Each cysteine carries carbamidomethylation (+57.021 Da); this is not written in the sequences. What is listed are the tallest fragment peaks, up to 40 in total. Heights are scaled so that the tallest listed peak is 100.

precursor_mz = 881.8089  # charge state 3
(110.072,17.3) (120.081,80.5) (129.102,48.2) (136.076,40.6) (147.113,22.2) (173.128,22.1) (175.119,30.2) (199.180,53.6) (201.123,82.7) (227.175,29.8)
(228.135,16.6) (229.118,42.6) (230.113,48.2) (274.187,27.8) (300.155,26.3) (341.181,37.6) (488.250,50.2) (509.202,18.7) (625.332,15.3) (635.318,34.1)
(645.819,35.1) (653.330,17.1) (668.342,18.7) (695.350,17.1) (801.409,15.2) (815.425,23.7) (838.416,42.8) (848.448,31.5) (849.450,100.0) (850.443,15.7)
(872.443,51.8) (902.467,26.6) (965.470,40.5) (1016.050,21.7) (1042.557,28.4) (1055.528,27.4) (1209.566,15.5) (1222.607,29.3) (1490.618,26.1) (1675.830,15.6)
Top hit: DIANSILIKPN[Deamidated]QIGTVSETMQTIR
Probability correct: 0.60
Close rivals: DIANSILIKPNQ[Deamidated]IGTVSETMQTIR (0.25)
The peaks do not settle the modification site.
Precursor neutral mass: 2642.405 Da
Peak assignments (first sequence): {"y1": 175.119, "a2": 201.123, "b2": 229.118, "b3": 300.155, "int KPN[Deamidated]": 341.181, "y15²⁺": 838.416, "y16²⁺": 902.467, "y8": 965.470, "b20-NH3²⁺": 1055.528, "y11": 1222.607, "y15": 1675.830}

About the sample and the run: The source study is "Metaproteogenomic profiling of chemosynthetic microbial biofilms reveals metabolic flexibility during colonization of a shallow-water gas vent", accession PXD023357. Recorded for this sample: organism: microbial mat metagenome (Epsilon- and Gammaproteobacteria); material: filamentous microbial biofilm; setting: shallow-water marine gas vent, about 3 m depth; extract: total protein, Laemmli buffer and urea, in-gel trypsin digest; method: label-free nanoLC-MS/MS, C18, Q Exactive HF, data-dependent acquisition. Digestion protease: trypsin.